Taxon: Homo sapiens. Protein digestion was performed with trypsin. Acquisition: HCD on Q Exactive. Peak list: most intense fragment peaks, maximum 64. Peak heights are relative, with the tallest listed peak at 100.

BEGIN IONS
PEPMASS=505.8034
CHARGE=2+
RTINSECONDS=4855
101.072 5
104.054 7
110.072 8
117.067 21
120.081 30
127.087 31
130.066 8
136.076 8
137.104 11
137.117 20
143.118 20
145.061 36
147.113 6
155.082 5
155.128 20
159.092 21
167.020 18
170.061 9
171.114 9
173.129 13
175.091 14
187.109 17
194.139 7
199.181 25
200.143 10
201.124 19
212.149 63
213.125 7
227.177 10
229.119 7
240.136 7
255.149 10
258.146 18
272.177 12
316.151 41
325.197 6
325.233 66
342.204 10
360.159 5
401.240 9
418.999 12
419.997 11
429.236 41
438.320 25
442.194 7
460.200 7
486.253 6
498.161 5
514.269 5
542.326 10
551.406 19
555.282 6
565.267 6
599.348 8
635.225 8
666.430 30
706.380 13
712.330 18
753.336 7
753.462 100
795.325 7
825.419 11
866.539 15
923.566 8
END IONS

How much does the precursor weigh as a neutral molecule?
1009.592 Da, where the mass equals 2 times (m/z − 1.00728).

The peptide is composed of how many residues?
10 residues in total.

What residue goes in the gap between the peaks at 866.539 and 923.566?
The residue mass of glycine (G) is 57.021, which matches the gap of 57.027.

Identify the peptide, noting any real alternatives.
SGLSDIILGK(+8.01) - 99%

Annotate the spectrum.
[(753.462, "y7"), (325.233, "y3"), (212.149, "y2"), (316.151, "internal LSD"), (429.236, "internal LSDI"), (145.061, "b2"), (666.430, "y6"), (199.181, "internal II-CO"), (438.320, "y4"), (117.067, "a2"), (155.128, "y1"), (137.117, "y1-H2O"), (143.118, "internal GL-CO"), (551.406, "y5"), (201.124, "internal LS"), (258.146, "b3"), (866.539, "y8"), (173.129, "internal LS-CO"), (227.177, "internal II"), (342.204, "internal DII"), (171.114, "internal GL"), (923.566, "y9"), (229.119, "internal DI"), (240.136, "b3-H2O"), (194.139, "y2-H2O"), (442.194, "b5-H2O"), (555.282, "b6-H2O")]